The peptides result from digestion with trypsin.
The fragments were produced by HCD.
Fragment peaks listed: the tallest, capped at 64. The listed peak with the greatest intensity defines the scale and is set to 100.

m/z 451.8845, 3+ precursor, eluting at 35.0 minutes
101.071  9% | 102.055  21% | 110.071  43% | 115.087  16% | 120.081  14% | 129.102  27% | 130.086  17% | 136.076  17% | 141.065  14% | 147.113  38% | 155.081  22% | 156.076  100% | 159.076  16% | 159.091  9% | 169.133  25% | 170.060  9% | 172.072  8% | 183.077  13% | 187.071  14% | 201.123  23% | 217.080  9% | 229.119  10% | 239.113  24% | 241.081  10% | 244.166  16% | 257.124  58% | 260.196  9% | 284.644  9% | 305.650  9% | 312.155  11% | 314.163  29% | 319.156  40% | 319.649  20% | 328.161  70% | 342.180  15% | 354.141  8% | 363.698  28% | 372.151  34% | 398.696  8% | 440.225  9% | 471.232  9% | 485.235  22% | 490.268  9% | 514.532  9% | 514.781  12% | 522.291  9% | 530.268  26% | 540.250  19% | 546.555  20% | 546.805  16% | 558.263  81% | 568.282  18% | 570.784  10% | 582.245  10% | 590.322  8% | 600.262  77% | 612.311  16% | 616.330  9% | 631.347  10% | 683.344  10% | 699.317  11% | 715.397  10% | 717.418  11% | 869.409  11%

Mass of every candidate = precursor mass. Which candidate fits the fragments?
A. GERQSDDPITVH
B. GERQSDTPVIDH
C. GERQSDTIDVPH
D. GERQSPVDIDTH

It's D: GERQSPVDIDTH. b and y ions that find a matching peak: 5 for A, 5 for B, 5 for C and 11 for D.

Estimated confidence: almost certain
Annotation: 101.071 = immonium Q | 102.055 = immonium E | 110.071 = immonium H | 156.076 = y1 | 159.076 = a2 | 187.071 = b2 | 201.123 = internal DI-CO | 217.080 = internal DT | 229.119 = internal DI | 239.113 = y2-H2O | 257.124 = y2 | 312.155 = internal PVD | 319.156 = b6-H2O++ | 319.649 = b6-NH3++ | 328.161 = b6++ | 354.141 = y3-H2O | 372.151 = y3 | 398.696 = y7++ | 471.232 = b4 | 485.235 = y4 | 530.268 = a5 | 540.250 = b5-H2O | 558.263 = b5 | 600.262 = y5 | 869.409 = b8